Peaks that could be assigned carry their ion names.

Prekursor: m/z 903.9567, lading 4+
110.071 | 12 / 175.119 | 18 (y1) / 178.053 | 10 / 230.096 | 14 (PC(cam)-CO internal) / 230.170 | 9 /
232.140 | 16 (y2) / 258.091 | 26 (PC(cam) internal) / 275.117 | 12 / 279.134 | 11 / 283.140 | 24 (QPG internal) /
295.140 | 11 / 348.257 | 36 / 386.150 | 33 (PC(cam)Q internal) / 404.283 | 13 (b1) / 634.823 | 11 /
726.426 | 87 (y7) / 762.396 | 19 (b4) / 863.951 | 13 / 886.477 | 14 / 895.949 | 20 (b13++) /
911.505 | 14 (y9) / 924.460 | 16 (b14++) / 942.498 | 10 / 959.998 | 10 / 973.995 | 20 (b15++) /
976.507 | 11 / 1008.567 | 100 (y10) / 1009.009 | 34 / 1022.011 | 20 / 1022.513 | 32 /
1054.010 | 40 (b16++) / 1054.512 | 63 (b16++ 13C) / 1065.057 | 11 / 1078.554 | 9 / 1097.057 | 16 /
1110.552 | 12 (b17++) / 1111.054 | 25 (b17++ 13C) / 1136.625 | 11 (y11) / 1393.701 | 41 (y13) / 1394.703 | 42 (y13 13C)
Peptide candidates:
#1 (tmtpro)-VNEDTM(ox)ELIRGPDGVC(cam)IPC(cam)QPGQPGQLVGR [90%]
Molecular formula: C145[13C]7H251N43[15N]2O50S3
Calculated mass: 3611.7819 Da
Protein match: Long-chain fatty acid transport protein 4 (Slc27a4, Q91VE0)
Residues: 421-450
Taxon: Mus musculus
Precursor neutral mass: 3611.798 Da
Stretches of unproven order: N2-D4, T5-D13, P18-C19, G22-Q23, P24-V28

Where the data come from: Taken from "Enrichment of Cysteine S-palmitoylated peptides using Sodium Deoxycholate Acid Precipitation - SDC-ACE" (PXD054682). Species in the dataset: Acyrthosiphon pisum and Mus musculus. Experimental condition: material: tissue membrane protein fraction (pooled TMT mix of six tissues); tmt channels: kidney, heart, brain, liver, brown adipose tissue, white adipose tissue (2 replicates each), tissue mixture; extract: SDC-ACE enriched de-palmitoylated peptides; method: TMTpro labelling, high pH RP fractionation, Orbitrap Exploris 480, HCD; fraction: high pH fraction 04. Peptides were generated by digestion with trypsin. The data were collected using HCD fragmentation.